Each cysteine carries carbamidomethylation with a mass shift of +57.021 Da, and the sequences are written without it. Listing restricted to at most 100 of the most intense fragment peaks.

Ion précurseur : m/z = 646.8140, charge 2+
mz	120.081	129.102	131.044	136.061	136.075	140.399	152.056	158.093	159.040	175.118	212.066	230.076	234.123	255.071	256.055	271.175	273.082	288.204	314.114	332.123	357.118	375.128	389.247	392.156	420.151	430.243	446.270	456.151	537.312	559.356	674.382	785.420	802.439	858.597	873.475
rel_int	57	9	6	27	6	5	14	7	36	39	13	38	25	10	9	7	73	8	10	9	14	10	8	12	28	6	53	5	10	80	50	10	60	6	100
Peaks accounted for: 873.475 (y8), 559.356 (y5), 273.082 (b2), 802.439 (y7), 120.081 (imm(F)), 446.270 (y4), 674.382 (y6), 175.118 (y1), 159.040 (b1), 420.151 (b3), 392.156 (a3), 785.420 (y7-17), 255.071 (b2-18), 256.055 (b2-17), 389.247 (y3), 288.204 (y2), 158.093 (y1-17), 271.175 (y2-17), 131.044 (a1)
Peptide: [+43.0058]-DNFAQDLGTLR 0.90
Mods: carbamylation on the N-terminus | Precursor error: -1.7 ppm | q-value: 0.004 | Neutral mass: 1291.613 Da | Order not fixed by the main ion series: none

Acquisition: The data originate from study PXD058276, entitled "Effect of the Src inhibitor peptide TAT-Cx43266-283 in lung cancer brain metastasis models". The biological material was derived from Mus musculus. The study tests whether the Src inhibitor peptide TAT-Cx43266-283 acts against lung cancer brain metastasis, using cancer stem cells from the murine LLC lung cancer line in vitro and as intracranial implants in immunocompetent mice. Phosphoproteomics of cells or brain tumour tissue was used to find signalling pathways changed by the peptide. Sample details: extract: phosphopeptides (titanium dioxide enrichment). The protein sample was treated with trypsin for digestion. Acquisition was done on Q Exactive.